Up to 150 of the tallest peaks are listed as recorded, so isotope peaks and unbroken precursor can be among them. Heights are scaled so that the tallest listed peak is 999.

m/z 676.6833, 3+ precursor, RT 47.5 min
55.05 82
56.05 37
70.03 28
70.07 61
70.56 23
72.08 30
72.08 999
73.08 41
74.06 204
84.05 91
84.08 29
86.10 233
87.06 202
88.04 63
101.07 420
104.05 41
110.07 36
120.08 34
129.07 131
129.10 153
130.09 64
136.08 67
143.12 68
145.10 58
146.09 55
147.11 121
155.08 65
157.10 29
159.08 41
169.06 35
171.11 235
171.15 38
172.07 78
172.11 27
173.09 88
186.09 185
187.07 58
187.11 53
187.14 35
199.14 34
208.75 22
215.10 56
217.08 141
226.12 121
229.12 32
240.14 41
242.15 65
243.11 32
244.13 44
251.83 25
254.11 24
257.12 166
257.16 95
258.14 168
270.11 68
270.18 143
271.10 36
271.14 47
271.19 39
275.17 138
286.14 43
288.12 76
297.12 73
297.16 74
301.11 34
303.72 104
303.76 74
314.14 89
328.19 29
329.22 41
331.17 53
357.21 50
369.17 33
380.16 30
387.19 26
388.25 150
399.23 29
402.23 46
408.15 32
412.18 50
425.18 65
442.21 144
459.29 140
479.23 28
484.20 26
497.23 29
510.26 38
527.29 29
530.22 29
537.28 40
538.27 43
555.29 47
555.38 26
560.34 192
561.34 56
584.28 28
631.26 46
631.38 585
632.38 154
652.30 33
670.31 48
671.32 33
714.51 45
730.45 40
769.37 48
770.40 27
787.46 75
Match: AGQGQIDVATDANGVATALQK
Confidence: almost certain, 99%
Alternative assignments: nothing close
Formula: C84H142N26O32
Calculated mass: 2027.0283 Da
Precursor mass error: -0.1 ppm
Intensity explained: 80%
Backbone bonds with an ion: 15 of 20
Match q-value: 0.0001
Neutral mass: 2027.028 Da
Residues whose order the peaks leave open: A1-G2, A9-N13
Fragment matches:
72.08  imm V
73.08  imm V iso1
74.06  y1²⁺
84.05  imm Q-NH3
84.08  imm K-NH3
86.10  imm L/I
87.06  imm N
88.04  imm D
101.07  a2
129.07  b2
129.10  y1-H2O
130.09  y1-NH3
143.12  int VA-CO
145.10  int AT-CO
147.11  y1
155.08  int AT-H2O
157.10  int GV
159.08  int DA-CO
171.11  int VA
172.07  int NG
172.11  int VA iso1
173.09  int AT
186.09  int GQ
187.07  int DA
187.11  int DV-CO
215.10  int DV
217.08  int TD
226.12  int ATA-H2O
229.12  int ID
242.15  int QI
243.11  int GQG
244.13  int ATA
257.12  b3
257.16  y2-H2O
258.14  y2-NH3
270.11  int ATD-H2O
271.14  int NGV
275.17  y2
286.14  int DVA
288.12  int ATD
297.12  b4-NH3
301.11  int DAN
314.14  b4
328.19  int IDV
357.21  y7-NH3²⁺
387.19  int DVAT
388.25  y3
425.18  b5-NH3
442.21  b5
459.29  y4
527.29  a6
537.28  b6-H2O
538.27  b6-NH3
555.29  b6
560.34  y5
561.34  y5 iso1
631.38  y6
632.38  y6 iso1
652.30  b7-H2O
670.31  b7
671.32  b7 iso1
730.45  y7
769.37  b8
787.46  y8

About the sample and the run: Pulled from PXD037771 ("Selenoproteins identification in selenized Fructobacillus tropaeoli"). Origin (species): Fructobacillus tropaeoli. Sample conditions: strain: CRL 2034; material: cell-free extract; medium: MRSf; time: 24 h growth; extract: size-exclusion chromatography selenium peak fraction, trypsin digest. The proteins had been digested by trypsin. Mass spectrometer: Q Exactive HF. Fragmentation method: HCD.